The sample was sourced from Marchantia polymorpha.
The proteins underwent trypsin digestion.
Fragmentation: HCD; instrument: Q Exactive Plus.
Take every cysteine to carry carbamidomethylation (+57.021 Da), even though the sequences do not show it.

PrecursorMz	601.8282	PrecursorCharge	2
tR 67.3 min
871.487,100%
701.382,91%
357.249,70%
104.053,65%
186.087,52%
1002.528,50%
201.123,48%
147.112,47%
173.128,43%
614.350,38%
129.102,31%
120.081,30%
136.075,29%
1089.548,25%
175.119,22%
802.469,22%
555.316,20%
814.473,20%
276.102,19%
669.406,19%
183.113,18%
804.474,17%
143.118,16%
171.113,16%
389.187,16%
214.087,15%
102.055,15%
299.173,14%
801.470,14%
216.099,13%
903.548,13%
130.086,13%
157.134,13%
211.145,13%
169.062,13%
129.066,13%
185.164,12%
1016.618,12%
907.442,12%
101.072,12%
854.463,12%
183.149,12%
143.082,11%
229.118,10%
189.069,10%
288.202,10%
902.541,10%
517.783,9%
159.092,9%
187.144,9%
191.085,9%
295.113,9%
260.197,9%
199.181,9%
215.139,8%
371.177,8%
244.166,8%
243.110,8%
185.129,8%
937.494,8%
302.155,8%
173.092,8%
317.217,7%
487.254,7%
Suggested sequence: LSMGLSGAEPIK - 99%
Elemental formula: C52H91N13O17S; Theoretical neutral mass: 1201.6377 Da; Precursor mass error: +3.5 ppm; Cleavages seen: 8 of 11; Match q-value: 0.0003; Source protein: MBD domain-containing protein (AXG93_2253s1100, A0A176VS78); Residues: 281-292
Peak identities: 101.07: int. GA-CO, 102.06: E immonium, 104.05: M immonium, 129.07: int. GA, 129.10: y1-H2O, 130.09: y1-NH3, 143.12: int. GL-CO, 147.11: y1, 171.11: int. GL, 173.13: a2, 183.11: b2-H2O, 183.15: int. PI-CO, 189.07: int. MG, 201.12: b2, 211.15: int. PI, 216.10: int. SGA, 260.20: y2, 276.10: int. SMG, 302.16: int. MGL, 357.25: y3, 371.18: b4-H2O, 389.19: b4, 614.35: y6, 701.38: y7, 814.47: y8, 854.46: y9-NH3, 871.49: y9, 1002.53: y10